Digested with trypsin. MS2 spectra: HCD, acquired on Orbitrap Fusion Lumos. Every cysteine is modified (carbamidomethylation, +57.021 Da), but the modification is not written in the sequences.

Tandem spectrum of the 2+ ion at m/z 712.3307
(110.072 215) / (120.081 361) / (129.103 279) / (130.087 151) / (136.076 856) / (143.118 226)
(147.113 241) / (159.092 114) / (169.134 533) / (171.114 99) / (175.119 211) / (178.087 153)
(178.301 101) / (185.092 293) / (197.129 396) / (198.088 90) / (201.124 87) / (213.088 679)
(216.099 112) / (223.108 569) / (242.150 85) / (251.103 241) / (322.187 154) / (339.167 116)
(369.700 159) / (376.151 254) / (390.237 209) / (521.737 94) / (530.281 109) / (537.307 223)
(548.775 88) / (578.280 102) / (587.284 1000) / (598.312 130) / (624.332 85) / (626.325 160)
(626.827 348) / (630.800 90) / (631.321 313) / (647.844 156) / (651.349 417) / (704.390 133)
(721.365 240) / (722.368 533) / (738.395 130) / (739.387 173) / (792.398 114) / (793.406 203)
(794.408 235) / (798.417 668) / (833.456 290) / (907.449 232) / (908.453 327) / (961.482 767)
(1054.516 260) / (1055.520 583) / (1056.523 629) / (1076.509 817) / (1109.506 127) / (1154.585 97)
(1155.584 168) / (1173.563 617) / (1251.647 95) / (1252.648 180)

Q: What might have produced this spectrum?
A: YSPDYFNFGSVK
Reliability: secure, 99%

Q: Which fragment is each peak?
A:
m/z 147.113: y1
m/z 390.237: y4
m/z 537.307: y5
m/z 651.349: y6
m/z 798.417: y7
m/z 961.482: y8
m/z 1076.509: y9
m/z 1173.563: y10
m/z 587.284: y10++
m/z 630.800: y11++
m/z 251.103: b2
m/z 129.103: y1-H2O
m/z 130.087: y1-NH3
m/z 578.280: y10-H2O++
m/z 223.108: a2
m/z 185.092: SP internal
m/z 213.088: PD internal
m/z 376.151: PDY internal
m/z 120.081: F immonium
m/z 136.076: Y immonium

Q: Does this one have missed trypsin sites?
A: There are none.

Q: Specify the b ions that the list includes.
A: b2.

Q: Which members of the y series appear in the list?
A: y1, y4, y5, y6, y7, y8, y9, y10 and y11.

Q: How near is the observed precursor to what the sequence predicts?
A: +0.9 ppm, based on a calculated m/z of 712.3301.